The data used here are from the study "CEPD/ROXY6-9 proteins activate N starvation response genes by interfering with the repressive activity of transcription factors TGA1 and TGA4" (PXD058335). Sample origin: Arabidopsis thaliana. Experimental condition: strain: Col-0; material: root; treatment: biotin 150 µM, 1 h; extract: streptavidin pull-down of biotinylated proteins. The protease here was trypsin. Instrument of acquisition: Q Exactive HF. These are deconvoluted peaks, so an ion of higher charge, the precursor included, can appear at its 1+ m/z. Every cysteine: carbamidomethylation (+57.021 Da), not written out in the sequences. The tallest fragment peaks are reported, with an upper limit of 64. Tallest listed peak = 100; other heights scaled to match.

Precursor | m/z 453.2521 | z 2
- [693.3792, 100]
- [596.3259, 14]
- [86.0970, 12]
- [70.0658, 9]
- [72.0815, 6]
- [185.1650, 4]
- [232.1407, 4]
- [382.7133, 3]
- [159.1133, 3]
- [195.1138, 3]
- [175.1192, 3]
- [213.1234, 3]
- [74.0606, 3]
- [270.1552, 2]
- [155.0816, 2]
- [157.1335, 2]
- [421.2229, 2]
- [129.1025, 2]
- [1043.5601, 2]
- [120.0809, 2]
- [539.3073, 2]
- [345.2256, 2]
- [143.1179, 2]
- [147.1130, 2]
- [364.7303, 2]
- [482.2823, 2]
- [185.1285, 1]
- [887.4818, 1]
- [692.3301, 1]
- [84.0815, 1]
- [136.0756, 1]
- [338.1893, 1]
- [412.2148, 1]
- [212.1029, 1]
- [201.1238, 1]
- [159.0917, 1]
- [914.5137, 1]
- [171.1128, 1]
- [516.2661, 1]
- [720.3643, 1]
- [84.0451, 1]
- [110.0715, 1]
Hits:
#1 (+27.99)-LAPGGHLGR [85%]
PTMs: formylation on the N-terminus | Molecular formula: C39H64N14O11 | Monoisotopic mass: 904.4879 Da | Mass error: +1.9 ppm | Cleavages seen: 8 of 8 | Order not fixed by the main ion series: none
Ions assigned:
P immonium	70.0658
L/I immonium	86.0970
H immonium	110.0715
int LG-CO	143.1179
int PG	155.0816
int LG	171.1128
y1+	175.1192
a2+	185.1285
b2-H2O+	195.1138
int PGG	212.1029
b2+	213.1234
y2+	232.1407
y5++	270.1552
y3+	345.2256
y8++	382.7133
y4+	482.2823
y5+	539.3073
y6+	596.3259
y7+	693.3792